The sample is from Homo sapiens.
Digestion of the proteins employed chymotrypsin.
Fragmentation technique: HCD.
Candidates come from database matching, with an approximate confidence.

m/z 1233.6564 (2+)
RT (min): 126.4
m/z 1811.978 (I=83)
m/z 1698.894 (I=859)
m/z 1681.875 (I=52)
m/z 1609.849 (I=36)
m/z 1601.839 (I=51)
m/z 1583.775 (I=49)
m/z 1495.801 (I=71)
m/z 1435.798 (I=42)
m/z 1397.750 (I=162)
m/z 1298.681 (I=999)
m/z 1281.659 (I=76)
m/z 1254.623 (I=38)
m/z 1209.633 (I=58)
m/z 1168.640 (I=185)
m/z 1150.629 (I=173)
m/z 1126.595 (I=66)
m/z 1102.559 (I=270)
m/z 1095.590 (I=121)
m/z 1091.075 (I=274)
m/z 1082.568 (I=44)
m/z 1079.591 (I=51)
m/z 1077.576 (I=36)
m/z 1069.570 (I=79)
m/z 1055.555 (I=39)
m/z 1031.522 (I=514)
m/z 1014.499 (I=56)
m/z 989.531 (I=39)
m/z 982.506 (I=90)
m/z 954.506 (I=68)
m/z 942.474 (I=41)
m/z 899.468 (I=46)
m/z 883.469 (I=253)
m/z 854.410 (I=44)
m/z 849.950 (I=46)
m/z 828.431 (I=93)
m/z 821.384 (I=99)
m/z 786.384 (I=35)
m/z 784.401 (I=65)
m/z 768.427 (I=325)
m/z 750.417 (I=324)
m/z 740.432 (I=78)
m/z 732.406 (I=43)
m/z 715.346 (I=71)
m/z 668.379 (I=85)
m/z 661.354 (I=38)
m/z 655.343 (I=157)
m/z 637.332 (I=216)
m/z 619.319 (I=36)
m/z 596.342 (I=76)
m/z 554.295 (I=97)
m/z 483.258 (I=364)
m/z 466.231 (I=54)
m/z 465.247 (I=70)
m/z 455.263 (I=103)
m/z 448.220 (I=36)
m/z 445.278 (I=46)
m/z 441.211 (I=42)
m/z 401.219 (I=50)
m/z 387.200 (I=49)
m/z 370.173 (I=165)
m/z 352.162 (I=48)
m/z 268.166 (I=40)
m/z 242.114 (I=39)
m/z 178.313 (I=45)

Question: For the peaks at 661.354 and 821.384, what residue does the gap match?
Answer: Subtraction gives 160.030, which matches the residue mass of cysteine (C) with carbamidomethylation (160.031).

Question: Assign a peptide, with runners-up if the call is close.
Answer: LTAPGSQLPGFVPVAPIC[+57.0215]TDKINA
P(correct): 0.99

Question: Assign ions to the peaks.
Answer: internal PGS 242.114 | b3-18 268.166 | internal PGSQ 370.173 | internal PGFV 401.219 | y4 445.278 | internal PGSQL 483.258 | b7-18 637.332 | b7 655.343 | y6 661.354 | internal PIC[+57.0215]TDK 715.346 | a8 740.432 | b8-18 750.417 | b8 768.427 | y7 821.384 | y16^2 849.950 | y9-17 1014.499 | y9 1031.522 | b11 1069.570 | y21-17^2 1082.568 | y21^2 1091.075 | y10 1102.559 | y22^2 1126.595 | b12-18 1150.629 | b12 1168.640 | y12-17 1281.659 | y12 1298.681 | y13 1397.750 | b15 1435.798 | y15 1601.839 | y16-17 1681.875 | y16 1698.894 | y17 1811.978